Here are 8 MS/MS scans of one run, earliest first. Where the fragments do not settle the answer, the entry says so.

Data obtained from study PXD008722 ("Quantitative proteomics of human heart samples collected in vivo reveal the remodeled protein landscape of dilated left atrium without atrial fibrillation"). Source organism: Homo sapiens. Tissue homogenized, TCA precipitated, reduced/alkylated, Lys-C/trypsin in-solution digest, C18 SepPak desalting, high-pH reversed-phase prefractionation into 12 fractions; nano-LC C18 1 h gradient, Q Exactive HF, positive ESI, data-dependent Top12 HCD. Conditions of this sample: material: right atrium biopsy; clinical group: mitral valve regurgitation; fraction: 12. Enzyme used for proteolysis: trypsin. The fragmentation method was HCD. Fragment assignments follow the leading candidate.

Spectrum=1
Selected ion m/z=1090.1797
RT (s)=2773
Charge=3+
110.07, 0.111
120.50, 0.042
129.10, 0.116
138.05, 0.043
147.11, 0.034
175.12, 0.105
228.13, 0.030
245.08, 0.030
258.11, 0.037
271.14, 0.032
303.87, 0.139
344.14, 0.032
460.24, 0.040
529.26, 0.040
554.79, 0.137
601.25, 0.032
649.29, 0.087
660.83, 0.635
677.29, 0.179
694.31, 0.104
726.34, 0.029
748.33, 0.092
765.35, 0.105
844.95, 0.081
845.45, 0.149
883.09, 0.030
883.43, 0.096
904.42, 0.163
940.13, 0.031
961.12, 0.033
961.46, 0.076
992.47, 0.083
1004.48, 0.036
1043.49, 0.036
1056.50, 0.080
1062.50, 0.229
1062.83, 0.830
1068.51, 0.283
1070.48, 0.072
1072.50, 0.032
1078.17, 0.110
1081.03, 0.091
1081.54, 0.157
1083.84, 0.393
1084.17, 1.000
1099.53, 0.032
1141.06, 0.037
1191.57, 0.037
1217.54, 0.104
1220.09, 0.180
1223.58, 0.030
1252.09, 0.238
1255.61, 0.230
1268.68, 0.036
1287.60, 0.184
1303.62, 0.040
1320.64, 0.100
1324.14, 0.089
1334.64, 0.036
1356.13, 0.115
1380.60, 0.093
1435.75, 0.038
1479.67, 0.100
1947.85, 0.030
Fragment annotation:
  175.12 y1
  554.79 y8^2+
  1223.58 y9
  1320.64 y10
  660.83 y10^2+
  992.47 y16^2+
  1099.53 y18^2+
  1252.09 y21^2+
  1287.60 y22^2+
  1356.13 y23^2+
  961.12 y25^3+
  258.11 b2
  694.31 b6
  765.35 b7
  1303.62 y10-17
  1220.09 y21-64^2+
  1255.61 y22-64^2+
  1324.14 y23-64^2+
  677.29 b6-17
  748.33 b7-17
  1068.51 precursor-64^3+
  1083.84 precursor-18^3+
  1084.17 precursor-17^3+
  228.13 internal NI
  110.07 imm H
  961.46 y25^3+ isotope
Call: QEEGLHAGTM[+15.9949]LTTFTAQDPDRYMQQNIR picked at isotope +1 (confidence 0.90)

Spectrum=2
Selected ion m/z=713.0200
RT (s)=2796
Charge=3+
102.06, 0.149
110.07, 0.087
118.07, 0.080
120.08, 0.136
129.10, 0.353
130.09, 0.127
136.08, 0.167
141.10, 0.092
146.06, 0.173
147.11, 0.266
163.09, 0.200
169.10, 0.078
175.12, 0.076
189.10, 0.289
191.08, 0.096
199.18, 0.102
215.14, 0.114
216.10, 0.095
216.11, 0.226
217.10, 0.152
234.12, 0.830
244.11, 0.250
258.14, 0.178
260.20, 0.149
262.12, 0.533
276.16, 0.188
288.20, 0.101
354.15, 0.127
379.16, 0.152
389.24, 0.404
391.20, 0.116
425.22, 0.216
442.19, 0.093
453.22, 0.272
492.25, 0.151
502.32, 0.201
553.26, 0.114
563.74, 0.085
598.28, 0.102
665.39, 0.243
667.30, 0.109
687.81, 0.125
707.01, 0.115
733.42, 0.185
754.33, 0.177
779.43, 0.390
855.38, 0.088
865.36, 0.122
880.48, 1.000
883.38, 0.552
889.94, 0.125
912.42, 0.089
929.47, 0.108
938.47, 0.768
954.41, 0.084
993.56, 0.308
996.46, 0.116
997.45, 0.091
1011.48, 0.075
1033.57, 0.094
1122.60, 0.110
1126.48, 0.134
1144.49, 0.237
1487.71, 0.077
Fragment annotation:
  147.11 y1
  276.16 y2
  389.24 y3
  502.32 y4
  665.39 y5
  779.43 y6
  880.48 y7
  993.56 y8
  1122.60 y9
  889.94 y16^2+
  938.47 y17^2+
  262.12 b2
  1144.49 b11
  129.10 y1-18
  130.09 y1-17
  258.14 y2-18
  929.47 y17-18^2+
  244.11 b2-18
  1126.48 b11-18
  563.74 b11-18^2+
  163.09 a1
  234.12 a2
  707.01 precursor-18^3+
  141.10 internal AP-28
  169.10 internal AP
  215.14 internal IT
  216.10 internal TN
  379.16 internal TNY
  391.20 internal NYI
  492.25 internal ITNY
  553.26 internal PPKDD
  102.06 imm E
  136.08 imm Y
Call: W[+3.9949]APPKDDGGSEITNYILEK (confidence 0.90)

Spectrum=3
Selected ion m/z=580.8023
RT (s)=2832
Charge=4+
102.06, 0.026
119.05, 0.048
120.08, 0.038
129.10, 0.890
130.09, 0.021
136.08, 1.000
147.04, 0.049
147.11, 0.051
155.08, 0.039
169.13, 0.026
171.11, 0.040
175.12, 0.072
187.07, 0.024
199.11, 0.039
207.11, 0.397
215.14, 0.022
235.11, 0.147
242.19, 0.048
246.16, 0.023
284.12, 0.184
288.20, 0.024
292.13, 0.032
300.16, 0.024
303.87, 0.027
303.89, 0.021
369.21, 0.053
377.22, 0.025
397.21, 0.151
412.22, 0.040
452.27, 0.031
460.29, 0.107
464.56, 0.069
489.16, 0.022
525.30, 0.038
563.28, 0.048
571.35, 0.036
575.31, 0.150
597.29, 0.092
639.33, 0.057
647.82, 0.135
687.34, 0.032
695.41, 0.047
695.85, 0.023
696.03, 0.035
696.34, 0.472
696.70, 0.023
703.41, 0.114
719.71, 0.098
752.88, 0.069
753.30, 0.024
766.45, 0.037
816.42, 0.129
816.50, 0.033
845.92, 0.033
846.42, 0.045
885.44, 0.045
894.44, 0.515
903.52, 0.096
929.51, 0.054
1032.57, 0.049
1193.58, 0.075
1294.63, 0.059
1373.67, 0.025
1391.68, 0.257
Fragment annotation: no assignments
Call: unknown

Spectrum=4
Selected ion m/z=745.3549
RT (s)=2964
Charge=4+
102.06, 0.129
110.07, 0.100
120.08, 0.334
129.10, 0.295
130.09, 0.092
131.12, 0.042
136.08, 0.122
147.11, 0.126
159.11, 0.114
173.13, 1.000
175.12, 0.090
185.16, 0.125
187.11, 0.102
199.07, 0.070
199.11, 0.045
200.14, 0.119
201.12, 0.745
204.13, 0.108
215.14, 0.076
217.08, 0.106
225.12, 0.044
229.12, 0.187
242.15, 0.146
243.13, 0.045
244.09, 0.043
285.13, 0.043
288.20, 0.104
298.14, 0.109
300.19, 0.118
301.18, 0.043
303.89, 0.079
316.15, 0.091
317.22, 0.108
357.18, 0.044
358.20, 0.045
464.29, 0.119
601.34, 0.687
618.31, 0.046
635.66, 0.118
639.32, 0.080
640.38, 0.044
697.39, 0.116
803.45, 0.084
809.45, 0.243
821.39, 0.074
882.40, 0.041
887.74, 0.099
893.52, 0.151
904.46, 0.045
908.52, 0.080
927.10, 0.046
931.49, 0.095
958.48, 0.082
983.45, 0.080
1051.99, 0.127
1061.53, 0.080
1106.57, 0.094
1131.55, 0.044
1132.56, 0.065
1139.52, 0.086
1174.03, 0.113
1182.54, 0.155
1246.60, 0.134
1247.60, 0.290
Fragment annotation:
  147.11 y1
  204.13 y2
  317.22 y3
  159.11 y3^2+
  464.29 y4
  601.34 y5
  301.18 y5^2+
  882.40 y14^2+
  1051.99 y17^2+
  1182.54 y20^2+
  201.12 b2
  300.19 b3
  129.10 y1-18
  130.09 y1-17
  187.11 y2-17
  1174.03 y20-17^2+
  173.13 a2
  199.07 internal ES-18
  217.08 internal ES
  229.12 internal VE
  244.09 internal NE
  285.13 internal HF
  298.14 internal VES-18
  316.15 internal VES
  357.18 internal EQV
  102.06 imm E
  110.07 imm H
  120.08 imm F
Call: SLVESVSSSPNKESNEEEQVW[+31.9898]HFLGK (confidence 0.35) / something else (confidence 0.65)

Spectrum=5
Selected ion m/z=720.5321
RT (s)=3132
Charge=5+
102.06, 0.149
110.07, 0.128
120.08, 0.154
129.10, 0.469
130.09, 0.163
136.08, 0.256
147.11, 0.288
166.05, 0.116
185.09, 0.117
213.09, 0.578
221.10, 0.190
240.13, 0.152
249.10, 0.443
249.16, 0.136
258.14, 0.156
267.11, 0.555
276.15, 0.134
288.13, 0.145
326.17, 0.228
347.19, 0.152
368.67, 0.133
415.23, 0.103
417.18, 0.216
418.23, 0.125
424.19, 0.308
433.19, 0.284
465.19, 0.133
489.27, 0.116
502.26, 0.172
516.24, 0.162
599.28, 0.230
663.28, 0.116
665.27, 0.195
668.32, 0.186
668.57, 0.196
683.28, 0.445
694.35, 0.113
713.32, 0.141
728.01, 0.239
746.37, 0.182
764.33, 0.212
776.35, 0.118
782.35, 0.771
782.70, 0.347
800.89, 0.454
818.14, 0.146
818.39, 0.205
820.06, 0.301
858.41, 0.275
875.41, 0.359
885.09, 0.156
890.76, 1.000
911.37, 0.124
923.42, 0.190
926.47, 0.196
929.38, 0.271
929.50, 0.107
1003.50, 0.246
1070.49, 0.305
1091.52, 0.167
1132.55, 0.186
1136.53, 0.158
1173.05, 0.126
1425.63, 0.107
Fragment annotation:
  147.11 y1
  276.15 y2
  347.19 y3
  418.23 y4
  489.27 y5
  746.37 y7
  875.41 y8
  1003.50 y9
  502.26 y9^2+
  1132.55 y10
  800.89 y14^2+
  858.41 y15^2+
  1091.52 y18^2+
  728.01 y18^3+
  1173.05 y19^2+
  820.06 y20^3+
  890.76 y22^3+
  267.11 b2
  683.28 b5
  782.35 b6
  929.38 b7
  465.19 b7^2+
  129.10 y1-18
  130.09 y1-17
  258.14 y2-18
  249.10 b2-18
  665.27 b5-18
  764.33 b6-18
  911.37 b7-18
  102.06 a1
  185.09 internal PD-28
  213.09 internal PD
  288.13 internal PW[+3.9949]
  326.17 internal PDL
  417.18 internal PW[+3.9949]E
  516.24 internal PW[+3.9949]EV
  663.28 internal PW[+3.9949]EVM[+15.9949]
  110.07 imm H
  120.08 imm F
  136.08 imm Y
Call: EHPW[+3.9949]EVM[+15.9949]PDLYFYRDPEEIEKEEQAAAEK (confidence 0.85) / something else (confidence 0.15)

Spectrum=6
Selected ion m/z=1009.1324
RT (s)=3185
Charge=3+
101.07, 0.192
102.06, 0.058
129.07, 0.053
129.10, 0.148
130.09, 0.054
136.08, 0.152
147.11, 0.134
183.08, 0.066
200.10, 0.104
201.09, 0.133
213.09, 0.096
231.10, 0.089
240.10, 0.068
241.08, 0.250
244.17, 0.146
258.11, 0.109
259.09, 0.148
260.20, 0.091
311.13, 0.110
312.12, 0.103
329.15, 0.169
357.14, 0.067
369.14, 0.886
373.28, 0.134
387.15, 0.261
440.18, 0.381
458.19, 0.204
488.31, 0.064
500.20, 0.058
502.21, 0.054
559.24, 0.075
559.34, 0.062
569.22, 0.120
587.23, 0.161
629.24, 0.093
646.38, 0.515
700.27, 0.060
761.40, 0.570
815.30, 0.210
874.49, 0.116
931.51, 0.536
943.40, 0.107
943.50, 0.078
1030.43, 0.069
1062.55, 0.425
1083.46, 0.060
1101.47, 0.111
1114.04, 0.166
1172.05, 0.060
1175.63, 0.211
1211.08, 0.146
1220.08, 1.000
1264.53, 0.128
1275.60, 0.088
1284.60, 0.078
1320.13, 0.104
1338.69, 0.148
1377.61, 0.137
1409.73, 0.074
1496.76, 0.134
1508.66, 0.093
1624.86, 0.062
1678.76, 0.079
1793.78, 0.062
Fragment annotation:
  147.11 y1
  260.20 y2
  373.28 y3
  488.31 y4
  559.34 y5
  646.38 y6
  761.40 y7
  874.49 y8
  931.51 y9
  1062.55 y10
  1175.63 y11
  1338.69 y12
  1409.73 y13
  1496.76 y14
  1624.86 y15
  1114.04 y21^2+
  1220.08 y23^2+
  1284.60 y24^2+
  1320.13 y25^2+
  259.09 b2
  387.15 b3
  458.19 b4
  587.23 b5
  129.10 y1-18
  130.09 y1-17
  1211.08 y23-18^2+
  1275.60 y24-18^2+
  241.08 b2-18
  369.14 b3-18
  440.18 b4-18
  569.22 b5-18
  102.06 a1
  231.10 a2
  559.24 a5
  183.08 internal AE-18
  200.10 internal QA
  201.09 internal AE
  213.09 internal PD
  240.10 internal EQ-18
  258.11 internal EQ
  311.13 internal EQA-18
  329.15 internal EQA
  500.20 internal PDGTE
  629.24 internal PDGTEE
  101.07 imm Q
  136.08 imm Y
Call: EEQAEPDGTEEADKSAYLMGLN[+0.9840]SADLLK (confidence 0.99)

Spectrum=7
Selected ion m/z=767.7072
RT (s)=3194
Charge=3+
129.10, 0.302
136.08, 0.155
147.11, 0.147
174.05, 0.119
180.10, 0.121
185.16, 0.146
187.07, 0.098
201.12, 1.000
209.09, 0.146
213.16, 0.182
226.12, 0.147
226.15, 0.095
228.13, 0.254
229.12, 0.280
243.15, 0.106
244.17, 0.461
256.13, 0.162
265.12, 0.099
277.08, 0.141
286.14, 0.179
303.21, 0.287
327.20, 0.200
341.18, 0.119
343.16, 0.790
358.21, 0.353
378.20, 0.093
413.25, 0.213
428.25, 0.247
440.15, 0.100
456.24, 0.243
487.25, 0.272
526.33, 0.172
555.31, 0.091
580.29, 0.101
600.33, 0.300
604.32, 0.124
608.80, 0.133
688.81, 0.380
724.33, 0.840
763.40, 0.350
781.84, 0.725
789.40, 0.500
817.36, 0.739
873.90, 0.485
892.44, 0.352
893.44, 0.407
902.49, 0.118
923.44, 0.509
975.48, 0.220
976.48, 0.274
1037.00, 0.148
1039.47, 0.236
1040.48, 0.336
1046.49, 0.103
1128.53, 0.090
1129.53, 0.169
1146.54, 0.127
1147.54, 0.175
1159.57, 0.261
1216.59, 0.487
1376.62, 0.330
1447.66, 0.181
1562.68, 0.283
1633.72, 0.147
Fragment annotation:
  147.11 y1
  303.21 y2
  604.32 y4
  789.40 y6
  902.49 y7
  1159.57 y9
  580.29 y9^2+
  1216.59 y10
  608.80 y10^2+
  1376.62 y11
  688.81 y11^2+
  1447.66 y12
  724.33 y12^2+
  1562.68 y13
  781.84 y13^2+
  1633.72 y14
  817.36 y14^2+
  873.90 y15^2+
  923.44 y16^2+
  1037.00 y19^2+
  229.12 b2
  286.14 b3
  343.16 b4
  456.24 b5
  555.31 b6
  129.10 y1-18
  201.12 a2
  428.25 a5
  185.16 internal IV-28
  187.07 internal AN[+0.9840]
  213.16 internal IV
  228.13 internal LGG
  327.20 internal GGIV
Call: DLGGIVLAN[+0.9840]AC[+57.0215]GPC[+57.0215]IGQWDRK (confidence 0.99)

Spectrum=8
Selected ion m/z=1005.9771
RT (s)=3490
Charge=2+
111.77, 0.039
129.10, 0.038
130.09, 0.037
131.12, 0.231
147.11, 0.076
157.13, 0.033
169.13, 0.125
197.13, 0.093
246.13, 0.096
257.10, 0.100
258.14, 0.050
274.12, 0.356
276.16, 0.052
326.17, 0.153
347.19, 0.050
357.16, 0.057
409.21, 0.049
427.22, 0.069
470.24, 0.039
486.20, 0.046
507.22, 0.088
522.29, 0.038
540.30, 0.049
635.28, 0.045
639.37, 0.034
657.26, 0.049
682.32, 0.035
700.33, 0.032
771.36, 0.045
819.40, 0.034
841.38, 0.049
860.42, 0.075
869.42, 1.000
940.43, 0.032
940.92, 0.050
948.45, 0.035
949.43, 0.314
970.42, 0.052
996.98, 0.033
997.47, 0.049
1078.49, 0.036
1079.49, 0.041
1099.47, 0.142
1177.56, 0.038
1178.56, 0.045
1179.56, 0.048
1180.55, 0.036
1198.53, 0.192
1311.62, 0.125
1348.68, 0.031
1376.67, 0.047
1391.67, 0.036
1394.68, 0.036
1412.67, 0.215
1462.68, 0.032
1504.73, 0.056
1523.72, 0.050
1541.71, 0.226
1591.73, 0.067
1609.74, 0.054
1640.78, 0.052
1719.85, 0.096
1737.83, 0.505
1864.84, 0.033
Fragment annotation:
  147.11 y1
  276.16 y2
  347.19 y3
  507.22 y4
  635.28 y5
  819.40 y7
  948.45 y8
  1099.47 y9
  1198.53 y10
  1311.62 y11
  1412.67 y12
  1541.71 y13
  771.36 y13^2+
  1640.78 y14
  1737.83 y15
  869.42 y15^2+
  949.43 y16^2+
  274.12 b2
  470.24 b4
  700.33 b6
  1376.67 b12
  1504.73 b13
  1864.84 b16
  129.10 y1-18
  130.09 y1-17
  258.14 y2-18
  860.42 y15-18^2+
  940.43 y16-18^2+
  940.92 y16-17^2+
  682.32 b6-18
  246.13 a2
  1348.68 a12
  996.98 precursor-18^2+
  997.47 precursor-17^2+
  169.13 internal PV-28
  197.13 internal PV
  326.17 internal PVE
  357.16 internal C[+57.0215]PV
  427.22 internal PVET
  486.20 internal C[+57.0215]PVE
  540.30 internal PVETL
  639.37 internal PVETLV
Call: IC[+57.0215]PVETLVEEAIQC[+57.0215]AEK + a sodium ion in place of a proton (+21.982 Da) (site open) (confidence 0.90)